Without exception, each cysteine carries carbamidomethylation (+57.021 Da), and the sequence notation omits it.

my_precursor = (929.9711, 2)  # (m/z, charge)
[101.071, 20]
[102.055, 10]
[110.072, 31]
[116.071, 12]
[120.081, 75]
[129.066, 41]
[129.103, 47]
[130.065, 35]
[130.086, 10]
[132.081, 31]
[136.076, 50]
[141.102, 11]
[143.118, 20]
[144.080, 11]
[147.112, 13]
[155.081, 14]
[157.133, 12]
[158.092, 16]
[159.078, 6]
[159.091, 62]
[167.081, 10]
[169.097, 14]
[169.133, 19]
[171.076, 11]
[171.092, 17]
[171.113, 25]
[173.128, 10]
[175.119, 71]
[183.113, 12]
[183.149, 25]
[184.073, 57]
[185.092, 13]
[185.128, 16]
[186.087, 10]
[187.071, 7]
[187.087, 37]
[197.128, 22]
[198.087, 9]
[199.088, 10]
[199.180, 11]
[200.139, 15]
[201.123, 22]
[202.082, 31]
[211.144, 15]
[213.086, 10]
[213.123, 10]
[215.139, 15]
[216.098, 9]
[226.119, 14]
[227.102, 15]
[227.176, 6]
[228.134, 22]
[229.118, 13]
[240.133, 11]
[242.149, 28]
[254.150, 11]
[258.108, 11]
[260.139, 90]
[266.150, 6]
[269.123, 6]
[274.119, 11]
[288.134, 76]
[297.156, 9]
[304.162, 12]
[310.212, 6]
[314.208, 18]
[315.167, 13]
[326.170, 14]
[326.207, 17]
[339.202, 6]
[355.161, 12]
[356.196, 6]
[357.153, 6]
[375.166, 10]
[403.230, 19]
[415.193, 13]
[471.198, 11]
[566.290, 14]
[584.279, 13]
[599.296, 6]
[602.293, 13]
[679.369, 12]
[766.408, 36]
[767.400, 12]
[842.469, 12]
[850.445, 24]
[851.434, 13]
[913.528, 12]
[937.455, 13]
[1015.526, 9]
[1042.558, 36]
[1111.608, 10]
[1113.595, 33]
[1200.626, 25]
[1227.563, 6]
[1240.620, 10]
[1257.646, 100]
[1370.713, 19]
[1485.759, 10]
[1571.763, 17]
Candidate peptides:
1) TWSNLGSALYSLYVER | 99%
Mods: none
Elemental formula: C85H127N21O26
Calculated monoisotopic mass: 1857.9261 Da
Protein match: Uncharacterized protein (NCU09658, Q7S265)
Position in protein: 710-725
What each peak is: 102.055 imm E; 136.076 imm Y; 158.092 y1-NH3; 159.091 imm W; 175.119 y1; 198.087 int GSA-H2O; 216.098 int GSA; 260.139 a2; 288.134 b2; 297.156 int SNL-H2O; 304.162 y2; 315.167 int SNL; 357.153 b3-H2O; 375.166 b3; 403.230 y3; 471.198 b4-H2O; 566.290 y4; 584.279 b5-H2O; 602.293 b5; 766.408 y6; 1042.558 y8; 1113.595 y9; 1200.626 y10; 1240.620 y11-NH3; 1257.646 y11

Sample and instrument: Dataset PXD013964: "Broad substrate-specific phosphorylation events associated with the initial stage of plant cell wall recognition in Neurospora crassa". Taxon: Neurospora crassa. Sample conditions: strain: FGSC 2489; genotype: wild type; medium: Vogel's salts, pre-grown on 2% sucrose; treatment: glucomannodextrins; dose: 2 mM; time: 2 minute. Proteins were subjected to digestion with trypsin. The spectra were recorded on Q Exactive.